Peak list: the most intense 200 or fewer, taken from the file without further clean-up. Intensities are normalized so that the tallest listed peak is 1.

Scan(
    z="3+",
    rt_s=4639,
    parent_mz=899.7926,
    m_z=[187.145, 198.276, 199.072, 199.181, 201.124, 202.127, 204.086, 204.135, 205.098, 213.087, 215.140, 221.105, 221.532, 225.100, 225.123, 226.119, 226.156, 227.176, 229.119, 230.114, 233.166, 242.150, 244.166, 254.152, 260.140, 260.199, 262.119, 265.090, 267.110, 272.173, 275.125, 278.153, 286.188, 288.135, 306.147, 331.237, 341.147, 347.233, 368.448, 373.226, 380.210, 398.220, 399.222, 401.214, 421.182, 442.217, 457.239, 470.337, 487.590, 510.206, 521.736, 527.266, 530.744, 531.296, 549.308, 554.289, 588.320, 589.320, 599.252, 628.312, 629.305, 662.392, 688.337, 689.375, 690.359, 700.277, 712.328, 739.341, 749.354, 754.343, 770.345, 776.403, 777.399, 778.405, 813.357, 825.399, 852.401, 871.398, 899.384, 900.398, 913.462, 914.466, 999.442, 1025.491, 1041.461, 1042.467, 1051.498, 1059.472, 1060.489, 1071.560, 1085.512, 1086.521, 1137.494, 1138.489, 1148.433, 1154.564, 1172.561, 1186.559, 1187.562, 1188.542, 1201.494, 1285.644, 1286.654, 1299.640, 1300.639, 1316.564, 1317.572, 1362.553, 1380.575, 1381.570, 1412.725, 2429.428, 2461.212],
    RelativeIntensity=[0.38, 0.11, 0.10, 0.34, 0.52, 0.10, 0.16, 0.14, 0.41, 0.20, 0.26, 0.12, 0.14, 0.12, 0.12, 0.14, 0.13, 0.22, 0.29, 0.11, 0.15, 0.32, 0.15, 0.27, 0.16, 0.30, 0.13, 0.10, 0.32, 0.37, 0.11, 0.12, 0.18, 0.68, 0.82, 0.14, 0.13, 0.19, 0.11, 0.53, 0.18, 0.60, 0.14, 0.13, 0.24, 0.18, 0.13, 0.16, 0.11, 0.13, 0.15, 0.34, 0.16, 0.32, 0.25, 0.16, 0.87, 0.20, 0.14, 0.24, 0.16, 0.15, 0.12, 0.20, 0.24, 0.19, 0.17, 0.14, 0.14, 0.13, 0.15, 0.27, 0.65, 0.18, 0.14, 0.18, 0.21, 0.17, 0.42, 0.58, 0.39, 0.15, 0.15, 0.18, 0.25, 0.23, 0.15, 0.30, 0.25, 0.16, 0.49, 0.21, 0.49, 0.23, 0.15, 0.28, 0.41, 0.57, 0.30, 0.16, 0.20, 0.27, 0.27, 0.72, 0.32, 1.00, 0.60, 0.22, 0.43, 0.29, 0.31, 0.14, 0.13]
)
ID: LFHETSENTLLIITGDHSTPC[Carbamidomethyl]ALK
Match probability: 0.99
Mods: carbamidomethylation on C21 | Molecular formula: C118H189N31O39S | Precursor error: +3.0 ppm | Bond coverage: 15 of 23 | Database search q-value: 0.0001 | From protein: 2,3-bisphosphoglycerate-independent phosphoglycerate mutase 1 (apgM1, Q1Q1J1) | Location: 327-350 | Taxon: Kuenenia stuttgartiensis | Order not shown by the fragments: L1-H3, S6-T9, G15-D16, P20-C21, L23-K24
Assigned peaks: 588.320 (y5); 1299.640 (y12); 398.220 (b3); 1186.559 (y11); 1085.512 (y10); 1172.561 (b10); 913.462 (y8); 527.266 (b4); 1300.639 (y12 iso1); 1412.725 (y13); 1187.562 (y11 iso1); 260.199 (y2); 1059.472 (b9); 1154.564 (b10-H2O); 776.403 (y7); 1285.644 (b11); 1286.654 (b11 iso1); 1041.461 (b9-H2O); 628.312 (b5); 1042.467 (b9-H2O iso1); 1086.521 (y10 iso1); 589.320 (y5 iso1); 689.375 (y6); 380.210 (b3-H2O); 442.217 (int. PC[Carbamidomethyl]AL); 914.466 (y8 iso1); 521.736 (b9-NH3^2); 233.166 (a2); 399.222 (b3 iso1); 331.237 (y3); 457.239 (y8^2)

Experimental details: The study covers Candidatus Kuenenia stuttgartensis and Candidatus Brocadia sapporoensis. Recorded for this sample: material: enrichment culture biomass. The protease used was trypsin. Recorded with HCD fragmentation (instrument: Q Exactive).